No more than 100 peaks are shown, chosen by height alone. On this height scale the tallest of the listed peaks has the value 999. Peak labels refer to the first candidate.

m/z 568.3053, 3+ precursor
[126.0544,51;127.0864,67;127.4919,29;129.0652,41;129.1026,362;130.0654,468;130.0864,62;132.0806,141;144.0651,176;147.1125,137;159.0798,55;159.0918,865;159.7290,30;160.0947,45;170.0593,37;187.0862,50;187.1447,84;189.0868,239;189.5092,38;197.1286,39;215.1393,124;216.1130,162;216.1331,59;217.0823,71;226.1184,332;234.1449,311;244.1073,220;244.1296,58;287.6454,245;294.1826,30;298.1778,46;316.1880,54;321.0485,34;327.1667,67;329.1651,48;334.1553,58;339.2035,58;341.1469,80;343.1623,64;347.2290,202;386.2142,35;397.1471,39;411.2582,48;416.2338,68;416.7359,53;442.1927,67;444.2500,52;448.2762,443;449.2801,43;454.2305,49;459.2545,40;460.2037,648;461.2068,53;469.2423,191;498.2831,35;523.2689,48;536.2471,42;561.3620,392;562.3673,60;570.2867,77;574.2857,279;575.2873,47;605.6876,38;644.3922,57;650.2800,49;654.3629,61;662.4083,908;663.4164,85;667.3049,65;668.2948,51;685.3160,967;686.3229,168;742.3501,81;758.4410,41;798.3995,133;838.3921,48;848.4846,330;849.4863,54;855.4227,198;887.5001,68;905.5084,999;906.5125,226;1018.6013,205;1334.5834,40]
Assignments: y1-H2O+ at 129.1026 | y1-NH3+ at 130.0864 | y1+ at 147.1125 | immonium W at 159.0918 | immonium W isotope at 160.0947 | int(TL-CO) at 187.1447 | a2+ at 189.0868 | int(TL-H2O) at 197.1286 | int(TL) at 215.1393 | int(GW-CO) at 216.1130 | y2-H2O+ at 216.1331 | b2+ at 217.0823 | int(PQ) at 226.1184 | y2+ at 234.1449 | int(GW) at 244.1073 | int(KD) at 244.1296 | int(TLT-H2O) at 298.1778 | int(TLT) at 316.1880 | b3-H2O+ at 327.1667 | b6-H2O++ at 334.1553 | int(PQI) at 339.2035 | int(DPQ) at 341.1469 | b6++ at 343.1623 | y3+ at 347.2290 | y7-NH3++ at 416.2338 | y7-NH3++ isotope at 416.7359 | b4-H2O+ at 442.1927 | y8-H2O++ at 444.2500 | y4+ at 448.2762 | y4+ isotope at 449.2801 | int(DPQI) at 454.2305 | b4+ at 460.2037 | b4+ isotope at 461.2068 | int(KDPQ) at 469.2423 | y5+ at 561.3620 | y5+ isotope at 562.3673 | y6-H2O+ at 644.3922 | y6+ at 662.4083 | y6+ isotope at 663.4164 | b6-H2O+ at 667.3049 | b6-NH3+ at 668.2948 | b6+ at 685.3160 | b6+ isotope at 686.3229 | b7+ at 798.3995 | b8-NH3+ at 838.3921 | y7+ at 848.4846 | y7+ isotope at 849.4863 | b8+ at 855.4227 | y8-H2O+ at 887.5001 | y8+ at 905.5084 | y8+ isotope at 906.5125 | y9+ at 1018.6013
Peptide matches:
#1 DTKDPQIGWTLTLSK (99%)
Formula: C76H123N19O25
Error: +0.2 ppm
Matched intensity: 81%
Protein match: Amidase enhancer (lytB, Q02113)
Residues: 526-540
Protein's organism: Bacillus subtilis
Observed mass: 1701.894 Da

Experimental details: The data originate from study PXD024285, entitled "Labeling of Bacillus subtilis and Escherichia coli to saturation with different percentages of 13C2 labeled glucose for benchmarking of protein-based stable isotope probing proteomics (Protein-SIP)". Species listed for the study: Escherichia coli and Bacillus subtilis subsp. subtilis 6051-HGW. Sample details: strain: ATCC 6051; material: cells; medium: Bacillus minimal medium with glucose; treatment: glucose-2-13C labeling; dose: 0% 13C2 glucose (natural abundance). The proteins had been digested by trypsin. Mass spectrometer Q Exactive Plus, fragmentation HCD.